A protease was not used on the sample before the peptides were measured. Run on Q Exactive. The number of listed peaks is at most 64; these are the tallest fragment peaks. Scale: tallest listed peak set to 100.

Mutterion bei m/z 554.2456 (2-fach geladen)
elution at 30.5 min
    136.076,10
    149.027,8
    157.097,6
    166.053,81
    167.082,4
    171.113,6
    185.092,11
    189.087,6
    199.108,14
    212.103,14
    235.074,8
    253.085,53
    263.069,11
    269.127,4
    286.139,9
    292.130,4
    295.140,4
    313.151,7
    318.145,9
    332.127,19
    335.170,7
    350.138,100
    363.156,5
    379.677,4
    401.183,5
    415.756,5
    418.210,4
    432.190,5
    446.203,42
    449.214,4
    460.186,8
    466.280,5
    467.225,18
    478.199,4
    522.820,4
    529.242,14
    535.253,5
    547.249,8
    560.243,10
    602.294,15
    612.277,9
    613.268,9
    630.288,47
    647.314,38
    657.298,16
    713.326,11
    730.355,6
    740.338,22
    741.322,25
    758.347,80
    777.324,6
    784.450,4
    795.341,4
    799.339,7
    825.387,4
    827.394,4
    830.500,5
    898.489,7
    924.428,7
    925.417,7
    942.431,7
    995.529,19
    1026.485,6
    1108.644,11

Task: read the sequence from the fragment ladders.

Given a precursor m/z of 554.2456 and a charge of 2+, the neutral mass equals 1106.477 Da.

y fragments, read from the C-terminus, starting with one water and one proton (19.018):
y1 166.053: +147.035 = M(+15.99)
y2 253.085: +87.032 = S
y3 350.138: +97.053 = P
y4 478.199: +128.061 = Q
y? 795.341: +317.142 = a stretch of undetermined residues
Whole peptide (MH+) minus the last y ion: 312.14 = a stretch of undetermined residues

b ions read from the N-terminal end; the starting point is a proton (1.007):
b2 199.108: +198.101 = perhaps P + T (order unknown)
b3 313.151: +114.043 = N
b5 467.225: +154.074 = perhaps G + P (order unknown)
b6 630.288: +163.063 = Y
b7 758.347: +128.059 = Q
b9 942.431: +184.084 = perhaps P + S (order unknown)
Beyond the last b ion, up to the whole peptide (MH+, less water): 147.04 = M(+15.99)

Partial sequence: [198.101 Da]N[154.074 Da]YQPSM(ox).

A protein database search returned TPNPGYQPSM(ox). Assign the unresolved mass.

Gap 198.101 -> TP (198.100)
Gap 154.074 -> PG (154.074)
The whole peptide comes to 1106.470 Da, against 1106.477 measured.

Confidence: very strong, 99%
Annotated peaks:
| m/z | ion |
|---|---|
| 166.05 | y1 +M(ox) |
| 253.09 | y2 +S |
| 350.14 | y3 +P |
| 478.20 | y4 +Q |
| 795.34 | y7 +PGY |
| 199.11 | b2 +TP |
| 313.15 | b3 +N |
| 467.23 | b5 +PG |
| 630.29 | b6 +Y |
| 758.35 | b7 +Q |
| 942.43 | b9 +PS |
| 189.09 | y2-64 |
| 235.07 | y2-18 |
| 286.14 | y3-64 |
| 332.13 | y3-18 |
| 460.19 | y4-18 |
| 777.32 | y7-18 |
| 295.14 | b3-18 |
| 449.21 | b5-18 |
| 612.28 | b6-18 |
| 740.34 | b7-18 |
| 741.32 | b7-17 |
| 924.43 | b9-18 |
| 171.11 | a2 |
| 602.29 | a6 |
| 730.36 | a7 |
| 157.10 | internal-PS-28 |
| 167.08 | internal-PS-18 |
| 185.09 | internal-PS |
| 212.10 | internal-PN |
| 269.13 | internal-NPG |
| 292.13 | internal-YQ |
| 318.15 | internal-PGY |
| 432.19 | internal-NPGY |
| 446.20 | internal-PGYQ |
| 529.24 | internal-PNPGY |
| 657.30 | internal-PNPGYQ |
| 136.08 | immonium Y |